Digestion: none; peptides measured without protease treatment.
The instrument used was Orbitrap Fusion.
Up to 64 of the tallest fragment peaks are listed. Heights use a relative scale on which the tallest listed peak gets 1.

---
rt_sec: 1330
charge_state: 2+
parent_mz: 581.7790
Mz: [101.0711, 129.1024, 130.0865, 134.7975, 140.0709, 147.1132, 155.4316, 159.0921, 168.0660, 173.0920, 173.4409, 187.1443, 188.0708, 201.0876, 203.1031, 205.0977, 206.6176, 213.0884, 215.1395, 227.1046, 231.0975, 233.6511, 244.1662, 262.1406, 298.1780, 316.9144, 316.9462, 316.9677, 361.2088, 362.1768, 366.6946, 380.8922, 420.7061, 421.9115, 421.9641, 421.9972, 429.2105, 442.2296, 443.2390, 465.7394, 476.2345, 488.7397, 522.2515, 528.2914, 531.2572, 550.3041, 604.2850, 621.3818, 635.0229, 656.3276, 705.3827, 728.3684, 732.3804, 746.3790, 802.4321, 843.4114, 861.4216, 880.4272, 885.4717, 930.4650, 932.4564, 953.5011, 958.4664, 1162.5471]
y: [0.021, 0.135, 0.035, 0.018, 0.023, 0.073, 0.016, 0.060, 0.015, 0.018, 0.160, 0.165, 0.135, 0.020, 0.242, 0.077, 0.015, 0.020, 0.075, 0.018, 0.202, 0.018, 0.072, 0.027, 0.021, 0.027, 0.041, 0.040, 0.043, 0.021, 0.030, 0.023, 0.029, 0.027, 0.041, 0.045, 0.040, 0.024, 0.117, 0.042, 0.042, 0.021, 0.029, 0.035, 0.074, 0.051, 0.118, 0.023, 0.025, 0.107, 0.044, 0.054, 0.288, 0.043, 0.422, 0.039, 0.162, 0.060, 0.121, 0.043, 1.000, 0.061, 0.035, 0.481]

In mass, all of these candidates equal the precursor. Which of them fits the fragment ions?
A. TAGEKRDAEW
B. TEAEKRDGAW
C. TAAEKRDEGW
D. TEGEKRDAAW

Select B (TEAEKRDGAW). How many b and y ions does each candidate match? 4 for A, 9 for B, 4 for C and 5 for D.

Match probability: 99%
Fragment matches: y1 +W (205.10); y5 (604.29); y6 +K (732.38); y6 2+ (366.69); y7 +E (861.42); y8 +A (932.46); y9 2+ +E (531.26); b2 +TE (231.10); b9 (958.47); y7-H2O (843.41); y9-H2O 2+ (522.25); b2-H2O (213.09); a2 (203.10); a9 (930.47); prec (1162.55); internal-EA-CO (173.09); internal-EA (201.09); imm W (159.09)
Probable second peptide in the scan: TLM[+15.9949]PTKDVDK, 2+, precursor 582.30. Ions: y1 (147.11); b2 (215.14); y2 (262.14); y3 (361.21); b3 (362.18); y4 (476.23); y6 (705.38); y7 (802.43)